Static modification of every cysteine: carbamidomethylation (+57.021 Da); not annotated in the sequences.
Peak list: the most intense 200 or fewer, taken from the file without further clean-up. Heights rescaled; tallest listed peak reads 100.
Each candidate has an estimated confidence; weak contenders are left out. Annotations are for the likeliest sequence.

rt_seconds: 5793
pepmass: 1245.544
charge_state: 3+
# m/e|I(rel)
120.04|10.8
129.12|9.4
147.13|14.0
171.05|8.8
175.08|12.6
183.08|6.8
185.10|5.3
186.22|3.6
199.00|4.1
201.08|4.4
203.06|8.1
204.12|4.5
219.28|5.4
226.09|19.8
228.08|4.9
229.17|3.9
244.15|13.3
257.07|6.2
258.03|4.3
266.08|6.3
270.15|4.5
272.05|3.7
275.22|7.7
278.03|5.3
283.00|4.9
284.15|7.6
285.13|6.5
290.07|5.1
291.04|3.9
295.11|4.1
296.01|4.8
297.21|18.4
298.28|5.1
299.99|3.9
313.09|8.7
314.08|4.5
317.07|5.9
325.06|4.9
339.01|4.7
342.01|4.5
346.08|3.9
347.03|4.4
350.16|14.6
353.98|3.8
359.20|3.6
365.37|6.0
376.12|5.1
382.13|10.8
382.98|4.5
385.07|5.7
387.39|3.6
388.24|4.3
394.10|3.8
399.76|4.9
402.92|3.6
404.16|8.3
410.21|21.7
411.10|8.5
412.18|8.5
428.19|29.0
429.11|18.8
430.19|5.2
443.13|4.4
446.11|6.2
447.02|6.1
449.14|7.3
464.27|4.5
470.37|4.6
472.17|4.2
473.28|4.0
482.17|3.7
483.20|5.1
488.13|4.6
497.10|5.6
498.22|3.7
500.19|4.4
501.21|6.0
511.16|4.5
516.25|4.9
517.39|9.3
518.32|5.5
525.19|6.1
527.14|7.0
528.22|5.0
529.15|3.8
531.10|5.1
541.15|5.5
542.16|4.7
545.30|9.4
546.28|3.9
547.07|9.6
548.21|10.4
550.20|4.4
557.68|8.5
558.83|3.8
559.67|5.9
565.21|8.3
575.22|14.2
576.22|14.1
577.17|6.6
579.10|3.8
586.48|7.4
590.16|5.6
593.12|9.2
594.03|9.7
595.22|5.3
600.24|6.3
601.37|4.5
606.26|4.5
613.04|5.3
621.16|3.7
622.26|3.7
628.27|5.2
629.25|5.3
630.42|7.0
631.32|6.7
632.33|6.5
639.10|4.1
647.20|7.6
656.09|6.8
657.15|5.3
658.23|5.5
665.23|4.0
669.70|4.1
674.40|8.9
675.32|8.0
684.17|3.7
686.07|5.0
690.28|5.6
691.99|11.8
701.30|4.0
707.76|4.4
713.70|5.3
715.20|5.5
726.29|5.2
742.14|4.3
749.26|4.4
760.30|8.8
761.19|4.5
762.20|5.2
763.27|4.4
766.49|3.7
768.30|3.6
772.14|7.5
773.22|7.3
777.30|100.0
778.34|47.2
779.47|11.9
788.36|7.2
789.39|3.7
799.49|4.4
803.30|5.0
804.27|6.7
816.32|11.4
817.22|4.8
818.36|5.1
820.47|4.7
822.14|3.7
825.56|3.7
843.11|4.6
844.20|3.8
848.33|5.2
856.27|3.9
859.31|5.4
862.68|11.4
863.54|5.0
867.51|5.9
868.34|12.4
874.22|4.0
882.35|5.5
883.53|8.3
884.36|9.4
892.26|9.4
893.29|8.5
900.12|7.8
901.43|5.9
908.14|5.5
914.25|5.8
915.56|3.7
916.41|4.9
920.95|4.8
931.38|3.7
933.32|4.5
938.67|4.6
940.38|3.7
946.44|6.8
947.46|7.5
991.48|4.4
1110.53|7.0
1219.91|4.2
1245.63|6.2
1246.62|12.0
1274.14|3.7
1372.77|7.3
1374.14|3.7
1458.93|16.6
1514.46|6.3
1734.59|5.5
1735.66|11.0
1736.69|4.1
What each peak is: y_1 (175.08), y_2 (290.07), y_3 (404.16), y_4 (517.39), y_6 (777.30), y_7 (892.26), y_14 (1735.66), y_14++ (868.34), b_2 (244.15), b_4 (446.11), b_5 (593.12), b_5++ (297.21), y_6-NH3 (760.30), b_2-H2O (226.09), b_3-H2O (313.09), b_4-H2O (428.19), b_5-H2O (575.22), a_5 (565.21), b_13++ or b_6-H2O (674.40), imm F (120.04), y_6-NH3 13C (761.19), y_6 13C (778.34), y_14 13C (1736.69)
ID: ENSDFVQGNGADLQDPAKIPDEEDQ(deam)EDPYLNDR 35% or ENSDFVQGNGADLQDPAKIPDEEDQEDPYLN(deam)DR 25% or ENSDFVQGN(deam)GADLQDPAKIPDEEDQEDPYLNDR 10%
Too few site-determining ions to place the modification firmly.

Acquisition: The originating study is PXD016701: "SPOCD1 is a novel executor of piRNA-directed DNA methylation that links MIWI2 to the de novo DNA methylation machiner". The sample was obtained from Mus musculus. The sample: material: foetal testis; time: embryonic day 16.5; genotype: Spocd1 HA-tagged (Spocd1HA/+); treatment: benzonase; extract: anti-HA immunoprecipitation. enzyme=trypsin. Measured on Orbitrap Fusion Lumos (HCD). Expect fragment mass errors of up to 0.5 m/z.